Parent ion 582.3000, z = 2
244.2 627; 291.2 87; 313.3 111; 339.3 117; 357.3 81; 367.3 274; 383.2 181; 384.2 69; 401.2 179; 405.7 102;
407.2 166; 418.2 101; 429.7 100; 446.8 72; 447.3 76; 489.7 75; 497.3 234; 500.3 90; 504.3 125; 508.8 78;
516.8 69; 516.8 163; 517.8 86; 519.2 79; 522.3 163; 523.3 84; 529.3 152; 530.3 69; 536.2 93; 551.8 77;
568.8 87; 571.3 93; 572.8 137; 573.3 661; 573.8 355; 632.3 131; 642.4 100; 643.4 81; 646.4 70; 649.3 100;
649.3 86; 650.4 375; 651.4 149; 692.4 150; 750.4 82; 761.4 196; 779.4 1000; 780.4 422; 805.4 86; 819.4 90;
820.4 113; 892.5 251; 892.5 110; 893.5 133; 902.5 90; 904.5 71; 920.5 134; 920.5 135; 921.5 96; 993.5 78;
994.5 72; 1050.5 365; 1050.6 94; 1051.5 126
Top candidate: IGTIEQYDPK
P(correct): 0.99
Mods: none | Molecular formula: C52H82N12O18 | Error: -1.3 ppm | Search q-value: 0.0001 | Protein match: Sporulation-specific chitinase 2 (CTS2, Q06350) | Position in protein: 397-406 | Observed mass: 1162.585 Da | Residues whose order the peaks leave open: P9-K10
Peak identities:
244.2,y2 or a3
357.3,a4
367.3,b4-H2O
446.8,y7²⁺
504.3,y4-H2O
516.8,y9-H2O²⁺
522.3,y4
573.3,precursor-H2O²⁺
632.3,y5-H2O
642.4,b6
650.4,y5
651.4,y5 isotope
761.4,y6-H2O
779.4,y6
780.4,y6 isotope
805.4,b7
892.5,y7
902.5,b8-H2O
920.5,b8
921.5,b8 isotope
993.5,y8
1050.5,y9

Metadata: Origin (species): Saccharomyces cerevisiae. Sample conditions: strain: BY4741; material: isolated vacuoles; genotype: vps35 deletion; time: stationary phase. Proteolysis: trypsin. Fragments were measured at unit resolution, so match them within 0.5 m/z.